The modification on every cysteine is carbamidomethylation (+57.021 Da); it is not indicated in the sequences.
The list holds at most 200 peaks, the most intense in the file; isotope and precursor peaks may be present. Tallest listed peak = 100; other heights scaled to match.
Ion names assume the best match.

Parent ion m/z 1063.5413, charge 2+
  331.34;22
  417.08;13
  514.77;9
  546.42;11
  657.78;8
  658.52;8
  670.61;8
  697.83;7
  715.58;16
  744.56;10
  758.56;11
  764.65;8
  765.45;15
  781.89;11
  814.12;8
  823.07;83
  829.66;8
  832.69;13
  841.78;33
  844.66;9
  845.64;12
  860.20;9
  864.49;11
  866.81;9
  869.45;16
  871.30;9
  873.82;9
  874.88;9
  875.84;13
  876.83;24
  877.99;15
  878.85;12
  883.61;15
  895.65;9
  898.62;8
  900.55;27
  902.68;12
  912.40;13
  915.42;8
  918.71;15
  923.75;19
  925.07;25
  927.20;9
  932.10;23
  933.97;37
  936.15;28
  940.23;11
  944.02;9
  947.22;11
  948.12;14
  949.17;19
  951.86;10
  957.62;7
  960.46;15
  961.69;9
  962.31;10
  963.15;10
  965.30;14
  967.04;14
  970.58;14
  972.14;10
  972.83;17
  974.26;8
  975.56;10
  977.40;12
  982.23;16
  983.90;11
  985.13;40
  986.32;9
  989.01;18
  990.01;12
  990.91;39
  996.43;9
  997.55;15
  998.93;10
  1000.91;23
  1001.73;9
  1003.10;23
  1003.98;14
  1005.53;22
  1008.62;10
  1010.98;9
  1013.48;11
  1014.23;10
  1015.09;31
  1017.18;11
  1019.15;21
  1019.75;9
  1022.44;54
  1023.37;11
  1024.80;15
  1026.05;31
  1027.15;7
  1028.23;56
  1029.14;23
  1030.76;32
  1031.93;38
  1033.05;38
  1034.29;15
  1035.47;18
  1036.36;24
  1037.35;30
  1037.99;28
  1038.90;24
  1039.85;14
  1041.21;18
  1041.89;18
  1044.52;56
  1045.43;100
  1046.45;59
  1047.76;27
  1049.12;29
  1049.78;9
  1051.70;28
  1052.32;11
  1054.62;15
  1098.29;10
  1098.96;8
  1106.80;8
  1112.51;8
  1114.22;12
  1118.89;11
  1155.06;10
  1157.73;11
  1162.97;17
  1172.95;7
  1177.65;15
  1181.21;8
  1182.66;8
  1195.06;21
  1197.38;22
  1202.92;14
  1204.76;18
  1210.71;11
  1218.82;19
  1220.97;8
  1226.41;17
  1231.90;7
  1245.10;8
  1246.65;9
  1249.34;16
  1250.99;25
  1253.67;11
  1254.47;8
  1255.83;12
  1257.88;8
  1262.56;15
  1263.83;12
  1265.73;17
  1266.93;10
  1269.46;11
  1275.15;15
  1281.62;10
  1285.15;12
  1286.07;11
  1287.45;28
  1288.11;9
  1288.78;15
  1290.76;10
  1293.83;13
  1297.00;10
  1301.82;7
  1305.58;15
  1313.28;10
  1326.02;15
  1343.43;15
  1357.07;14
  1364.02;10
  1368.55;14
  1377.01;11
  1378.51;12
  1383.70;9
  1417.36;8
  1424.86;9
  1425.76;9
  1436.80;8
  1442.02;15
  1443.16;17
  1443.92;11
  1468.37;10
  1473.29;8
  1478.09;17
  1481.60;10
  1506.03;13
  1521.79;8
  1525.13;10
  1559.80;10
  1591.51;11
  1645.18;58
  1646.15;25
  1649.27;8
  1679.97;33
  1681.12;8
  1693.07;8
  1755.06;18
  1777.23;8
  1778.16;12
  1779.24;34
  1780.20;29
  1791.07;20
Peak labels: 331.34 [y3], 658.52 [y6], 898.62 [b17^2], 915.42 [y8-H2O], 1054.62 [parent-H2O^2], 1263.83 [y12]
Ranked matches:
* QQSGFTTLTGDGFKLDVPSK (prob. 0.90)
Chemical formula: C94H148N24O32 | Calculated monoisotopic mass: 2125.0691 Da | Explained intensity: 2% | Cleavages seen: 3 of 19 | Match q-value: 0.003 | Measured neutral mass: 2125.068 Da | Stretches of unproven order: Q1-L8, T9-K14, L15-V17, P18-K20

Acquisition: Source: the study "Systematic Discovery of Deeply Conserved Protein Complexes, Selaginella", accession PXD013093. The sample under study is from Selaginella moellendorffii. The sample: run type: fraction series; material: green tissue; extract: native protein extract, size exclusion chromatography; fraction: SEC fraction 30. The proteins were cleaved with trypsin. Acquisition was done on Orbitrap Fusion Lumos. Fragment m/z values are accurate only to about 0.5.